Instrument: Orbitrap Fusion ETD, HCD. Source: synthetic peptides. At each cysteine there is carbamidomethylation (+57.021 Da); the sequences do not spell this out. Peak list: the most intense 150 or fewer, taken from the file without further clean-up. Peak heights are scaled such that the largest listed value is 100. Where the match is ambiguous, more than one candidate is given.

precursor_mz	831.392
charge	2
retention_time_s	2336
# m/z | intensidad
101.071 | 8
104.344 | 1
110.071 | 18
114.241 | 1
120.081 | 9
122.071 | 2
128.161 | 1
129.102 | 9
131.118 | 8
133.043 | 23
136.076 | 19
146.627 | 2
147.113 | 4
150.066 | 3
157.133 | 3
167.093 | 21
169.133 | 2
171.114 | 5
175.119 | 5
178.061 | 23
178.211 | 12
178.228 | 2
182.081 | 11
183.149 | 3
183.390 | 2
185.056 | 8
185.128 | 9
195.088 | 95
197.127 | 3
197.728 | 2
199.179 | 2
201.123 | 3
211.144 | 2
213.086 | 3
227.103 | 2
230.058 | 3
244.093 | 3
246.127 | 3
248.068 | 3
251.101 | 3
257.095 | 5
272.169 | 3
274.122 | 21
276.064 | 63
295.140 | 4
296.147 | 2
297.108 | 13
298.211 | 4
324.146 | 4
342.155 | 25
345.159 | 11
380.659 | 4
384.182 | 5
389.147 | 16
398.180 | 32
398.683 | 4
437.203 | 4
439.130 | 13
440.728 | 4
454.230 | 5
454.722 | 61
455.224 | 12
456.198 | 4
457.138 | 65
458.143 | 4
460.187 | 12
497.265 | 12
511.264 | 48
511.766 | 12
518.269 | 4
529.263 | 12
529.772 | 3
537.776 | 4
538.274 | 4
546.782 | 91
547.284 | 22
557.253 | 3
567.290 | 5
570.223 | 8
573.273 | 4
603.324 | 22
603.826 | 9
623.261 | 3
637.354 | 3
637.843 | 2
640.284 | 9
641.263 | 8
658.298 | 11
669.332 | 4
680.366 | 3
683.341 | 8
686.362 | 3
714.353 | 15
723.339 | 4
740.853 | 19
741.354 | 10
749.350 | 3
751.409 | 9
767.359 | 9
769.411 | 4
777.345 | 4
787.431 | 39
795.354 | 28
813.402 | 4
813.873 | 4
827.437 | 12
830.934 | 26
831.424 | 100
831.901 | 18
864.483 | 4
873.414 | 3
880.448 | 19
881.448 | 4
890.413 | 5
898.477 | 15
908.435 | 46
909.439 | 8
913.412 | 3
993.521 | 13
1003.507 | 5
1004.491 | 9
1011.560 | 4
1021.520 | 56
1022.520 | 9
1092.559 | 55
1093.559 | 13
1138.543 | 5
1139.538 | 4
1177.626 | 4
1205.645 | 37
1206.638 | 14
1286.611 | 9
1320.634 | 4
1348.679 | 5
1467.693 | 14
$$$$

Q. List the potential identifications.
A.
  GHFNTTHLLALCDY	confident, 99%

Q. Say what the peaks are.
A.
m/z 110.071: immonium H
m/z 120.081: immonium F
m/z 133.043: immonium C(cam)
m/z 136.076: immonium Y
m/z 157.133: internal LA-CO
m/z 167.093: a2
m/z 182.081: y1
m/z 185.128: internal LA
m/z 195.088: b2
m/z 246.127: internal LC-CO
m/z 248.068: internal CD-CO
m/z 274.122: internal LC
m/z 276.064: internal CD
m/z 297.108: y2
m/z 298.211: internal LLA
m/z 324.146: b3-H2O
m/z 342.155: b3
m/z 345.159: internal ALC
m/z 389.147: internal LCD
m/z 398.180: b7 2+
m/z 398.683: b7 2+ isotope
m/z 439.130: y3-H2O
m/z 454.722: b8 2+
m/z 455.224: b8 2+ isotope
m/z 456.198: b4
m/z 457.138: y3
m/z 458.143: y3 isotope
m/z 460.187: internal ALCD
m/z 511.264: b9 2+
m/z 511.766: b9 2+ isotope
m/z 537.776: b10-H2O 2+
m/z 538.274: b10-NH3 2+
m/z 546.782: b10 2+
m/z 547.284: b10 2+ isotope
m/z 557.253: b5
m/z 570.223: y4
m/z 603.324: b11 2+
m/z 603.826: b11 2+ isotope
m/z 640.284: b6-H2O
m/z 641.263: y5
m/z 658.298: b6
m/z 683.341: b12 2+
m/z 740.853: b13 2+
m/z 741.354: b13 2+ isotope
m/z 767.359: a7
m/z 777.345: b7-H2O
m/z 795.354: b7
m/z 880.448: a8
m/z 881.448: a8 isotope
m/z 908.435: b8
m/z 909.439: b8 isotope
m/z 993.521: a9
m/z 1003.507: b9-H2O
m/z 1004.491: y8
m/z 1021.520: b9
m/z 1022.520: b9 isotope
m/z 1092.559: b10
m/z 1093.559: b10 isotope
m/z 1205.645: b11
m/z 1206.638: b11 isotope
m/z 1320.634: y11
m/z 1467.693: y12

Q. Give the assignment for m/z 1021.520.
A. m/z 1021.520 is assigned as b9, that is, the first 9 residues (GHFNTTHLL), charge 1+.

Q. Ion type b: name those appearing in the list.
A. b2, b3, b4, b5, b6, b7, b8, b9, b10, b11, b12 and b13.

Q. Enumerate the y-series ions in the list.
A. y1, y2, y3, y4, y5, y8, y11 and y12.